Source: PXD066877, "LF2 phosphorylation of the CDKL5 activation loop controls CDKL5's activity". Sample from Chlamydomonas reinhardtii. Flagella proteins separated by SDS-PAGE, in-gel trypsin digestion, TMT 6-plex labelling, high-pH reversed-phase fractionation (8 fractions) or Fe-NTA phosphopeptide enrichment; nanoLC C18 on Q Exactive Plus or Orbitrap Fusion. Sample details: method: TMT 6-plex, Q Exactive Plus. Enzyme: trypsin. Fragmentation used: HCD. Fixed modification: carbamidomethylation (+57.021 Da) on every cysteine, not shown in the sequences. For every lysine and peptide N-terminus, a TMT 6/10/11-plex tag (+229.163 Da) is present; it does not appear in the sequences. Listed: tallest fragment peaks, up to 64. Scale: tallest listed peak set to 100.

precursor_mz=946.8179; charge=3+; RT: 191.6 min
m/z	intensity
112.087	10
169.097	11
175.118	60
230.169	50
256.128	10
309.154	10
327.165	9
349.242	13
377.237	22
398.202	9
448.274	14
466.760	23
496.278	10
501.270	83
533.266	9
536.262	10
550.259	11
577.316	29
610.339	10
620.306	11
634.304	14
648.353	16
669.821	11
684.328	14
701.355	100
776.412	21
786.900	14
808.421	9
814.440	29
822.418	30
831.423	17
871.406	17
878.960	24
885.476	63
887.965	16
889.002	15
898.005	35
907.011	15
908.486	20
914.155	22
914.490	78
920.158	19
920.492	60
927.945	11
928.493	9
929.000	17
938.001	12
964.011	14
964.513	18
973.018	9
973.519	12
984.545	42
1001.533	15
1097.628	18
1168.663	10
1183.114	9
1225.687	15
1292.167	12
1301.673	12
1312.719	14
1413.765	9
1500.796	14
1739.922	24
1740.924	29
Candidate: FAEAQRS(+79.97)PAASTSGALVALPASAAER - near certain
Elemental formula: C116[13C]4H198N34[15N]O42P
Calculated monoisotopic mass: 2837.4276 Da
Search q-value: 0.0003
Taxon: Chlamydomonas reinhardtii
Measured neutral mass: 2837.432 Da
Residues whose order the peaks leave open: P8-A9, P20-A21, S22-E25
Annotated peaks: 701.355 y7; 501.270 b7-H3PO4++; 885.476 y9; 175.118 y1; 230.169 cleaved tag; 984.545 y10; 822.418 b15-H3PO4++; 577.316 b3; 1740.924 y19 M+1; 814.440 y8; 878.960 b16-H3PO4++; 1739.922 y19; 466.760 b6++; 377.237 b1; 914.155 p-H3PO4+++; 776.412 b5; 1097.628 y11; 964.513 b18-H3PO4++ M+1; 871.406 b15++; 929.000 b17-H3PO4++ M+1; 648.353 b4; 1001.533 b7-H3PO4; 1225.687 y13; 786.900 b14-H3PO4++; 448.274 b2; 684.328 y7-NH3; 1500.796 y16; 634.304 b9++; 1312.719 y14; 964.011 b18-H3PO4++; 349.242 a1; 669.821 b10++; 169.097 int(PA); 927.945 b16++; 550.259 b7++; 256.128 int(PAS); 1168.663 y12; 112.087 imm. R-NH3; 533.266 y5; 398.202 int(PASAA); 327.165 int(PAAS); 928.493 b17-H3PO4++; 1413.765 y15